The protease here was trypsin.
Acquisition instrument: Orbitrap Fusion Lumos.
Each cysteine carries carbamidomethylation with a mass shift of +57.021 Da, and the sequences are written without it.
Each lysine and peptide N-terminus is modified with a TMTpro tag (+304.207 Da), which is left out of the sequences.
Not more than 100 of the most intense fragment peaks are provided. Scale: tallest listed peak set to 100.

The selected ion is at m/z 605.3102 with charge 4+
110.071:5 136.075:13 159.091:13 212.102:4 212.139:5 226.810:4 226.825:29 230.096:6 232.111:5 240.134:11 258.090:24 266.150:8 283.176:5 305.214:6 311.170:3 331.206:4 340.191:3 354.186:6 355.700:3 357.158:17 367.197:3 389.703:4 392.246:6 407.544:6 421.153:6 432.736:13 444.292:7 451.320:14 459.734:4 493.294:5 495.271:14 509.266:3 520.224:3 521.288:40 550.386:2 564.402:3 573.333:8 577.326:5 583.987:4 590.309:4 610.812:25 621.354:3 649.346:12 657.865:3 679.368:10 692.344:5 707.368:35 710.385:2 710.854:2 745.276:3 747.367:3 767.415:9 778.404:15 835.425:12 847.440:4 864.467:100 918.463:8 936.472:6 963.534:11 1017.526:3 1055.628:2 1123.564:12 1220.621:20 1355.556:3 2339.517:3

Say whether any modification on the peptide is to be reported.
Modifications to report: none.

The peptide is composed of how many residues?
The peptide has 19 residues.

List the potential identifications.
{"SEWAGTVYPCVPGHEIVGR": "near certain, 99%"}

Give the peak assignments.
  110.071 imm(H)
  136.075 imm(Y)
  159.091 imm(W)
  230.096 internal PC-CO
  258.090 internal PC
  305.214 whole tag
  331.206 y(3)
  355.700 y(6)(2+)
  357.158 internal PCV
  392.246 b(1)
  407.544 y(11)(3+)
  421.153 internal YPC
  432.736 y(8)(2+)
  444.292 y(4)
  493.294 a(2)
  520.224 internal VYPC
  521.288 b(2)
  573.333 y(5)
  610.812 y(11)(2+)
  679.368 a(3)
  692.344 y(12)(2+)
  707.368 b(3)
  767.415 y(7)
  778.404 b(4)
  835.425 b(5)
  847.440 y(8)-NH3
  864.467 y(8)
  918.463 b(6)-H2O
  936.472 b(6)
  963.534 y(9)
  1017.526 b(7)-H2O
  1123.564 y(10)
  1220.621 y(11)

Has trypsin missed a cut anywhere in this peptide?
Zero.